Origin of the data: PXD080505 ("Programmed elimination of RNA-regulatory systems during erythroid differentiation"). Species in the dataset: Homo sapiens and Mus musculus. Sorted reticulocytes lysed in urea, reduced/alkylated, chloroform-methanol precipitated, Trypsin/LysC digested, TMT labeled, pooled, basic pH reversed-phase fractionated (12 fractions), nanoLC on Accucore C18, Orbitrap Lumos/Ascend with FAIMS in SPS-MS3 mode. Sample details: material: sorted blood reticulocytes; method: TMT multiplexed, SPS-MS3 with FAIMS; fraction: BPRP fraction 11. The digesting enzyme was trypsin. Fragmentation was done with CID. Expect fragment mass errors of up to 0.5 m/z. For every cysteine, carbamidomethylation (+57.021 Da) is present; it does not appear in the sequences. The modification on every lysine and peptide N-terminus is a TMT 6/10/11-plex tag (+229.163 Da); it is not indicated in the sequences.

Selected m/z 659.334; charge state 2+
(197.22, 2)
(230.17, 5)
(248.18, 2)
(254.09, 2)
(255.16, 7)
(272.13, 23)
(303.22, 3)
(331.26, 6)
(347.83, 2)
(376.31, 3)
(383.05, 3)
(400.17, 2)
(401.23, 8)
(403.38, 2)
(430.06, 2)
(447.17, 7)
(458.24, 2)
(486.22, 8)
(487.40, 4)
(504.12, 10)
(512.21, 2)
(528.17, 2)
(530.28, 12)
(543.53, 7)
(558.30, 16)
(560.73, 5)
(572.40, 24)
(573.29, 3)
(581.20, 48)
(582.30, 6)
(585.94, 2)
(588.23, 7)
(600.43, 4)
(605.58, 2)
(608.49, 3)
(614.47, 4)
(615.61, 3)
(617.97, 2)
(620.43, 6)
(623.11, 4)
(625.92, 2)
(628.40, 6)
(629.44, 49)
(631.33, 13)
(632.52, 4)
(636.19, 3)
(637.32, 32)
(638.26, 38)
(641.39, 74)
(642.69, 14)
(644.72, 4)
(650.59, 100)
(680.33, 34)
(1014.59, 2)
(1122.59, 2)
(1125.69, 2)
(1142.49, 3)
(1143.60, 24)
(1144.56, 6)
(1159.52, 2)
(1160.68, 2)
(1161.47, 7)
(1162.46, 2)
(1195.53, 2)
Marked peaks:
mz,ion
638.26,y5
331.26,b1 +T
543.53,b3 +VI
680.33,b4 +D(na)
1014.59,b7 +YNG
1143.60,b8 +E
458.24,y4-NH3
620.43,y5-H2O
1125.69,b8-H2O
303.22,a1
650.59,parent-H2O 2+
1144.56,b8 iso1
Candidates, best first:
1. TVIDYNGER with a sodium ion in place of a proton (+21.982 Da) (unlocalised) - 90%
Measured neutral mass: 1316.653 Da